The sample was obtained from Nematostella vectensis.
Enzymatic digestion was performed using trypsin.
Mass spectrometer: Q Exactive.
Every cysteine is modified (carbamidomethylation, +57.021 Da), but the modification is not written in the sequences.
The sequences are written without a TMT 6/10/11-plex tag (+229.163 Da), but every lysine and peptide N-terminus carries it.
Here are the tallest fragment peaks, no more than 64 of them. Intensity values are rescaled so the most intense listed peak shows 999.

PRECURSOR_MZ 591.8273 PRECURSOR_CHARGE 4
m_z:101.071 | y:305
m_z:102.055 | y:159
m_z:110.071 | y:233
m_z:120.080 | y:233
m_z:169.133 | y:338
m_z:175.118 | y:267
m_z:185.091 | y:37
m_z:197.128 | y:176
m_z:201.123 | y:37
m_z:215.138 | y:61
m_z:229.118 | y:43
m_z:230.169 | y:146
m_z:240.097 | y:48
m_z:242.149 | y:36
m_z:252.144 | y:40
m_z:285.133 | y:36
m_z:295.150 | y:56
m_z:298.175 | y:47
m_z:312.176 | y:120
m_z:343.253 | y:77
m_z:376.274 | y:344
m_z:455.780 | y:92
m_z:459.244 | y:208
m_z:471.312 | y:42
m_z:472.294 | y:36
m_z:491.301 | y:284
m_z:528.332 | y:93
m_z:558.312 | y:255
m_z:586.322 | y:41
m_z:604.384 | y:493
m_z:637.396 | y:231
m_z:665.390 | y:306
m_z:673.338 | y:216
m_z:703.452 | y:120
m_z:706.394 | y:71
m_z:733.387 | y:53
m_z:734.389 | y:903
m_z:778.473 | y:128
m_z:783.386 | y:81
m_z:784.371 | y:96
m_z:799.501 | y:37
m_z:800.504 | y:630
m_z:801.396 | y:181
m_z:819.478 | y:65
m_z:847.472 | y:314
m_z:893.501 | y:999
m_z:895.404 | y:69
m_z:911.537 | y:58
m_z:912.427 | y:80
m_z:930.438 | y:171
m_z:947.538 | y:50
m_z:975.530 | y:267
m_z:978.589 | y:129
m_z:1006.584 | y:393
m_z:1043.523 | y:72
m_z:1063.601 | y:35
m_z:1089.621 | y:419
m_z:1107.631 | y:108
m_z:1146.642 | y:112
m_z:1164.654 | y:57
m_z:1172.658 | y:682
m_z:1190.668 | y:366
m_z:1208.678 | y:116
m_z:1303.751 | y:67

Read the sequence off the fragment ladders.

The precursor at m/z 591.8273 with charge 4+ has a neutral mass of 2363.280 Da.

y series | from C-terminus | start H2O + H+ (19.018):
y1 175.118: +156.100 = R
y2 312.176: +137.058 = H
y3 459.244: +147.068 = F
y4 558.312: +99.068 = V
y5 673.338: +115.026 = D
y6 801.396: +128.058 = Q
y7 930.438: +129.042 = E
y8 1043.523: +113.085 = L/I
From the last y ion to the intact peptide (MH+): 1320.76 = a gap (residues unknown)

In the b series, reading runs from the N-terminus and begins at a proton (1.007):
b1 343.253: +342.246 = L/I with the terminal +229.16
b2 471.312: +128.059 = Q
b3 528.332: +57.020 = G
b4 665.390: +137.058 = H
b5 778.473: +113.083 = L/I
b6 893.501: +115.028 = D
b7 1006.584: +113.083 = L/I
b8 1107.631: +101.047 = T
b9 1208.678: +101.047 = T

Between the cleavages of b 1208.678 and y 1043.523, by the precursor mass: 113.09 = L/I

Answer: the peptide is LQGHLDLTTLLEQDVFHR, with calculated mass 2363.280 Da. The mass differences alone cannot distinguish L from I.

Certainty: 0.99
Peak annotations:
  175.118 y1
  312.176 y2
  459.244 y3
  558.312 y4
  673.338 y5
  801.396 y6
  930.438 y7
  1043.523 y8
  343.253 b1
  471.312 b2
  528.332 b3
  665.390 b4
  778.473 b5
  893.501 b6
  1006.584 b7
  1107.631 b8
  1208.678 b9
  295.150 y2-NH3
  783.386 y6-H2O
  784.371 y6-NH3
  912.427 y7-H2O
  1089.621 b8-H2O
  1190.668 b9-H2O
  1303.751 b10-H2O
  637.396 a4
  978.589 a7
  197.128 int(LT-H2O)
  201.123 int(LD-CO)
  215.138 int(LT)
  229.118 int(LD)
  285.133 int(FH)
  101.071 immonium Q
  102.055 immonium E
  110.071 immonium H
  120.080 immonium F
  230.169 whole tag